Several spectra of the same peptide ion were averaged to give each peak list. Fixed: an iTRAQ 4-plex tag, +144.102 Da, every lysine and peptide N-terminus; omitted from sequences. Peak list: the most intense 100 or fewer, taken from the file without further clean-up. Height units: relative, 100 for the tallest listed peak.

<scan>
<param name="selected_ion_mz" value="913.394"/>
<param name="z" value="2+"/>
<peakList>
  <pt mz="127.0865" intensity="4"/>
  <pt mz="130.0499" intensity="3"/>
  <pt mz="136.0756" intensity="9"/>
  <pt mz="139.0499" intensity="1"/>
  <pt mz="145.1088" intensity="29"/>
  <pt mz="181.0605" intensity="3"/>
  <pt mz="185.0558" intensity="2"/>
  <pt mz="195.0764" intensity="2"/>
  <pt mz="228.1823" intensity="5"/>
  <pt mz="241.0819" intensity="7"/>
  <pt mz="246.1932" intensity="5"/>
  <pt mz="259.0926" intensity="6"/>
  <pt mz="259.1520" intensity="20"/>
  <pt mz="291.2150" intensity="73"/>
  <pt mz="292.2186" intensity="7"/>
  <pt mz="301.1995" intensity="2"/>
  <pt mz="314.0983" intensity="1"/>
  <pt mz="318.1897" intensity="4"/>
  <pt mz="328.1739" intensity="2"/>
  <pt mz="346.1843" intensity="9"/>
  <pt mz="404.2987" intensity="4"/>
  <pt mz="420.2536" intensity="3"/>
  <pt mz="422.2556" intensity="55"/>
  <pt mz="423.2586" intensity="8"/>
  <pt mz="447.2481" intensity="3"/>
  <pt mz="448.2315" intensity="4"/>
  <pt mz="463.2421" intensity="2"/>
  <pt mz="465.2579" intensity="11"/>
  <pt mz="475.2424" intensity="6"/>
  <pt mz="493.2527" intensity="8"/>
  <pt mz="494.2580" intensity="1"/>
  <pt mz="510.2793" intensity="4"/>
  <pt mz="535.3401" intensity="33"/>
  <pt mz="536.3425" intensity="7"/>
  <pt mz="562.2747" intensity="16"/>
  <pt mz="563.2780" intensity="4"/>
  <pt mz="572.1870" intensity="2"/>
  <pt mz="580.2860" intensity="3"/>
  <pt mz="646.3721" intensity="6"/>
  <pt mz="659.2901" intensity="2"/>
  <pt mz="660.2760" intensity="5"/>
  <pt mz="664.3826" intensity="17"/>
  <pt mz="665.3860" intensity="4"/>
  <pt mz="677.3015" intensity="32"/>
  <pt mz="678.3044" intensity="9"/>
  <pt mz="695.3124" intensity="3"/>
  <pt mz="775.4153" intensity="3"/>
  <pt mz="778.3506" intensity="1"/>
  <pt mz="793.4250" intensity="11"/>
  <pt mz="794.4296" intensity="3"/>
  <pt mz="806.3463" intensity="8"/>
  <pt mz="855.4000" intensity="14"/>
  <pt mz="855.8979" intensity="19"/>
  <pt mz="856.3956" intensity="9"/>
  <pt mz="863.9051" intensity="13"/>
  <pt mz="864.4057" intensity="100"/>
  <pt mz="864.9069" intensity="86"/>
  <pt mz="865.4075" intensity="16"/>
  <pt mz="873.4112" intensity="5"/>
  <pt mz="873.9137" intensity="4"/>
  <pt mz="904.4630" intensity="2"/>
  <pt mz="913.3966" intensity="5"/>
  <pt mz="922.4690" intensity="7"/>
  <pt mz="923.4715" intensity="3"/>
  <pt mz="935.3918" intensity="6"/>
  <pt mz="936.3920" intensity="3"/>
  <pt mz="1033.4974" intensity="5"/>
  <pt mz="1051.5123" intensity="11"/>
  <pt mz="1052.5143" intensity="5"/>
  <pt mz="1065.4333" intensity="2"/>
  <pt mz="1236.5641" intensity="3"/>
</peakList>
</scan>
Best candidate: NSFS[+79.9663]DEEEELMK
Certainty: very high, 98%
Modifications: phosphorylation on S4
Chemical formula: C68[13C]6H117N16[15N]2O31PS
Share of listed intensity explained: 82%
Order not fixed by the main ion series: S4-D5
Fragment matches: 291.2150 [y1 +K], 422.2556 [y2 +M], 535.3401 [y3 +L], 664.3826 [y4 +E], 793.4250 [y5 +E], 922.4690 [y6 +E], 1051.5123 [y7 +E], 259.1520 [b1 +N], 346.1843 [b2 +S], 493.2527 [b3 +F], 646.3721 [y4-H2O], 775.4153 [y5-H2O], 904.4630 [y6-H2O], 1033.4974 [y7-H2O], 328.1739 [b2-H2O], 475.2424 [b3-H2O], 562.2747 [b4-H3PO4], 677.3015 [b5-H3PO4], 806.3463 [b6-H3PO4], 935.3918 [b7-H3PO4], 318.1897 [a2], 465.2579 [a3], 864.4057 [parent-H3PO4 2+], 913.3966 [parent 2+], 241.0819 [internal-EE-H2O], 259.0926 [internal-EE], 145.1088 [intact tag], 292.2186 [y1 isotope], 423.2586 [y2 isotope], 494.2580 [b3 isotope], 536.3425 [y3 isotope], 563.2780 [b4-H3PO4 isotope], 665.3860 [y4 isotope], 678.3044 [b5-H3PO4 isotope], 794.4296 [y5 isotope], 864.9069 [parent-H3PO4 2+ isotope], 865.4075 [parent-H3PO4 2+ 2nd isotope], 923.4715 [y6 isotope], 936.3920 [b7-H3PO4 isotope], 1052.5143 [y7 isotope]

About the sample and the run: This one is from Plasmodium falciparum. For these spectra the fragmentation method was HCD.